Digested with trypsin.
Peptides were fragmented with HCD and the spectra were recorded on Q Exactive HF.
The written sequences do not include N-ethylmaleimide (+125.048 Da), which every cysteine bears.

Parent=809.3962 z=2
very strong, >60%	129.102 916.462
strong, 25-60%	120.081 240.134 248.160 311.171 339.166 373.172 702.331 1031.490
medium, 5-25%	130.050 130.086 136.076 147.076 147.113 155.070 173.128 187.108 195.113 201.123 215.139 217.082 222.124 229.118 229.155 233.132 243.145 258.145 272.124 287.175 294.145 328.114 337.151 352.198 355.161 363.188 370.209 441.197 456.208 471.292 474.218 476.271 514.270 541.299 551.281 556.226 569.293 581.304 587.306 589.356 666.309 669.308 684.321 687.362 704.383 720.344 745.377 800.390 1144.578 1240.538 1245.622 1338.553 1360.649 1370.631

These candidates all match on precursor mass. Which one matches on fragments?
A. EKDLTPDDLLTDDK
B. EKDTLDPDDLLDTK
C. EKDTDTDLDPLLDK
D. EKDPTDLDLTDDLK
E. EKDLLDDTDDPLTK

B = EKDTLDPDDLLDTK. Matched b and y fragment ions: 8 for A, 17 for B, 7 for C, 6 for D and 7 for E.

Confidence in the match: 0.99
Fragment assignments:
129.102  y1-H2O
130.086  y1-NH3
147.113  y1
201.123  int(LD-CO)
215.139  int(TL)
217.082  int(DT)
229.118  int(LD)
240.134  b2-H2O
248.160  y2
258.145  b2
328.114  int(DPD)
355.161  b3-H2O
363.188  y3
373.172  b3
441.197  int(LDPD)
456.208  b4-H2O
474.218  b4
476.271  y4
569.293  b5-H2O
587.306  b5
589.356  y5
669.308  int(PDDLLD)
684.321  b6-H2O
687.362  y6-NH3
702.331  b6
704.383  y6
800.390  parent-H2O^2
916.462  y8
1031.490  y9
1144.578  y10
1245.622  y11
1360.649  y12
1370.631  b12